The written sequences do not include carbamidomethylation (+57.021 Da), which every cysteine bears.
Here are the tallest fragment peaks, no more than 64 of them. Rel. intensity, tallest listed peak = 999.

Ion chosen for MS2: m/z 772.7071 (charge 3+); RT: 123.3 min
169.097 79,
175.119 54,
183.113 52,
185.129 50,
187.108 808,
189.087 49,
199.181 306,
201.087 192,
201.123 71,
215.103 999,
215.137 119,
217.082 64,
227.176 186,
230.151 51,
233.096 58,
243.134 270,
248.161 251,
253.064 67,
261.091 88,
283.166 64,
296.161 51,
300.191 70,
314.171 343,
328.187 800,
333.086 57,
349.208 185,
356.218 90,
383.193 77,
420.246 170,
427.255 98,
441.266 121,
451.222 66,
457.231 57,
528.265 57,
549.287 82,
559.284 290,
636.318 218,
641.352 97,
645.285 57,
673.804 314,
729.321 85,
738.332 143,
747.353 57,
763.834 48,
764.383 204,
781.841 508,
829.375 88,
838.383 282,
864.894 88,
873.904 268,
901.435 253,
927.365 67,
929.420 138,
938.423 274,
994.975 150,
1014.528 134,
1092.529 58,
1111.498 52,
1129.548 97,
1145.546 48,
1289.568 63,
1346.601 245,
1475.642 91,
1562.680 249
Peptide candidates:
* DVIIEALSEGCDLHQSEATTK, 99%
PTMs: only the fixed ones
Theoretical neutral mass: 2315.0951 Da
Mass error: +1.9 ppm
Bond coverage: 18 of 20
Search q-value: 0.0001
Protein: Nicotinic receptor-associated protein 4 (nra-4, H2KYE0)
Protein's organism: Caenorhabditis elegans
Order not shown by the fragments: D1-V2, T20-K21
Labelled peaks:
169.097 79 [none],
175.119 54 [none],
183.113 52 [internal LS-H2O],
185.129 50 [internal AL],
187.108 808 [a2],
189.087 49 [internal SE-CO],
199.181 306 [internal II-CO],
201.087 192 [internal EA],
201.123 71 [internal LS],
215.103 999 [b2],
215.137 119 [internal IE-CO],
217.082 64 [internal SE],
227.176 186 [internal II],
230.151 51 [y2-H2O],
233.096 58 [none],
243.134 270 [internal IE],
248.161 251 [y2],
253.064 67 [none],
261.091 88 [none],
283.166 64 [none],
296.161 51 [internal IEA-H2O],
300.191 70 [a3],
314.171 343 [internal IEA],
328.187 800 [b3],
333.086 57 [internal GCD],
349.208 185 [y3],
356.218 90 [internal IIE],
383.193 77 [none],
420.246 170 [y4],
427.255 98 [internal IIEA],
441.266 121 [b4],
451.222 66 [y8^2],
457.231 57 [none],
528.265 57 [none],
549.287 82 [y5],
559.284 290 [none],
636.318 218 [y6],
641.352 97 [b6],
645.285 57 [none],
673.804 314 [y12^2],
729.321 85 [y13-H2O^2],
738.332 143 [y13^2],
747.353 57 [y7-NH3],
763.834 48 [none],
764.383 204 [y7],
781.841 508 [y14^2],
829.375 88 [y15-H2O^2],
838.383 282 [y15^2],
864.894 88 [y16-H2O^2],
873.904 268 [y16^2],
901.435 253 [y8],
927.365 67 [none],
929.420 138 [y17-H2O^2],
938.423 274 [y17^2],
994.975 150 [y18^2],
1014.528 134 [y9],
1092.529 58 [y20-NH3^2],
1111.498 52 [none],
1129.548 97 [y10],
1145.546 48 [none],
1289.568 63 [y11],
1346.601 245 [y12],
1475.642 91 [y13],
1562.680 249 [y14]

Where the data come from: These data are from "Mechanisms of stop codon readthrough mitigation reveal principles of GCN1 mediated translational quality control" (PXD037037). The study's record names Caenorhabditis elegans and Homo sapiens. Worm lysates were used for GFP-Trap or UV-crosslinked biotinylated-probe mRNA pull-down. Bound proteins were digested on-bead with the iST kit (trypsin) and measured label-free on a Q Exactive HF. Protein cleavage by trypsin. Acquired on Q Exactive HF with HCD.